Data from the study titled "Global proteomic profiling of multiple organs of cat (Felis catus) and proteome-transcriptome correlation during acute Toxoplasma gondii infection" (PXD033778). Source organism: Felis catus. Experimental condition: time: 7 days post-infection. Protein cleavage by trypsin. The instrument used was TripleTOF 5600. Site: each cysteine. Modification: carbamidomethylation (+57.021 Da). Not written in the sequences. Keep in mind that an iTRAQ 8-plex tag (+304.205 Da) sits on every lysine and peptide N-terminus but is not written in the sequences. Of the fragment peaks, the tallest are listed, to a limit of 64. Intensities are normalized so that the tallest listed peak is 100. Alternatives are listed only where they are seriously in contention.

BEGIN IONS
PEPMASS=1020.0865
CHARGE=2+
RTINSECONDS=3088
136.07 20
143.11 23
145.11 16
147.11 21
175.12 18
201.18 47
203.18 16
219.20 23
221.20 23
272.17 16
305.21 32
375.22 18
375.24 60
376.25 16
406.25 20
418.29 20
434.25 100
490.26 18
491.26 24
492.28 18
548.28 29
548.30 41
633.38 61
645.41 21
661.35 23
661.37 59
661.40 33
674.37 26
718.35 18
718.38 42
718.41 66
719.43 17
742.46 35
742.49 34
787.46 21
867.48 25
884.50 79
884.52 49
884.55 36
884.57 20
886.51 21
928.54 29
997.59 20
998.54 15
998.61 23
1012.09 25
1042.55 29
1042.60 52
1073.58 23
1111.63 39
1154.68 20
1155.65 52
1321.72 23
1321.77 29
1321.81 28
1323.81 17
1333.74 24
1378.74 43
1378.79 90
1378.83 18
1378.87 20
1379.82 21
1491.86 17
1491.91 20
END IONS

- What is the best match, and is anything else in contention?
    EGGLGPLNIPLLADVTR (0.99)

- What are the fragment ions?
  175.12 y1, 305.21 tag ion, 375.24 y3, 406.25 a1, 434.25 b1, 490.26 y4, 548.30 b3, 633.38 a4, 661.37 b4, 661.40 y12²⁺, 718.41 b5, 787.46 y7, 867.48 y8-NH3, 884.52 y8, 928.54 b7, 997.59 y9, 1042.60 b8, 1111.63 y10, 1155.65 b9, 1321.77 y12, 1378.79 y13, 1491.91 y14

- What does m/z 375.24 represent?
  The signal at m/z 375.24 corresponds to y3, namely the last 3 residues (VTR), charge 1+.